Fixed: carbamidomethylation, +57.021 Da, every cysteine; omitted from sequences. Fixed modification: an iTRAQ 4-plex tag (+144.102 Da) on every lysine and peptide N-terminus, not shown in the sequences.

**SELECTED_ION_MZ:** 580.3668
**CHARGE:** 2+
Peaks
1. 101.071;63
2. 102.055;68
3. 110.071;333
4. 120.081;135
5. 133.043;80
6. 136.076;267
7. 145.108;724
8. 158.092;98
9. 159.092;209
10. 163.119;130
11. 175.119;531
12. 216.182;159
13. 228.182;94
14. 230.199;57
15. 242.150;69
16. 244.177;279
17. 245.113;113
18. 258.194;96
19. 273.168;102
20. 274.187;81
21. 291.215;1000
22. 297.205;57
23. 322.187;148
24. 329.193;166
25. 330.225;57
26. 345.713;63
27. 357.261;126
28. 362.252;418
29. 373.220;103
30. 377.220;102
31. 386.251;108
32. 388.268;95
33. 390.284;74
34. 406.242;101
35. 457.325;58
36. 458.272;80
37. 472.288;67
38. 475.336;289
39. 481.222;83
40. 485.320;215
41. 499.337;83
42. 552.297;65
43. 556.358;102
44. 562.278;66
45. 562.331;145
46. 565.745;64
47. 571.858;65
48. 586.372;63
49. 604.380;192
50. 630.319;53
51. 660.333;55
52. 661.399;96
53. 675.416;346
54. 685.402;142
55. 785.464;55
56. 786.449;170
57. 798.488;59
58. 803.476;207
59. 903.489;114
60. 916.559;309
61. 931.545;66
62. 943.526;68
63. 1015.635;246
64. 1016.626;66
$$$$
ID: VLQAELAK - 0.99
Chemical formula: C47[13C]6H94N12[15N]2O14; Calculated mass: 1158.7216 Da; Explained intensity: 53%; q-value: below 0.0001; Protein: G kinase-anchoring protein 1 (Gkap1, Q9JMB0); Position in protein: 342-349; Protein's organism: Mus musculus; Neutral mass: 1158.719 Da
Interpreted peaks: 101.071 (immonium Q); 102.055 (immonium E); 145.108 (tag ion); 216.182 (a1); 242.150 (internal LQ); 244.177 (b1); 274.187 (y1-NH3); 291.215 (y1); 357.261 (b2); 362.252 (y2); 457.325 (a3); 475.336 (y3); 485.320 (b3); 556.358 (b4); 571.858 (prec-NH3++); 586.372 (y4-H2O); 604.380 (y4); 675.416 (y5); 685.402 (b5); 785.464 (y6-H2O); 786.449 (y6-NH3); 798.488 (b6); 803.476 (y6); 916.559 (y7)

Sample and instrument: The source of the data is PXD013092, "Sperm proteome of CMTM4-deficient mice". The sample under study is from Mus musculus. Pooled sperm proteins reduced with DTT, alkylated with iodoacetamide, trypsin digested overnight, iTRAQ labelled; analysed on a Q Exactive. Protease used: trypsin. These spectra were measured on Q Exactive.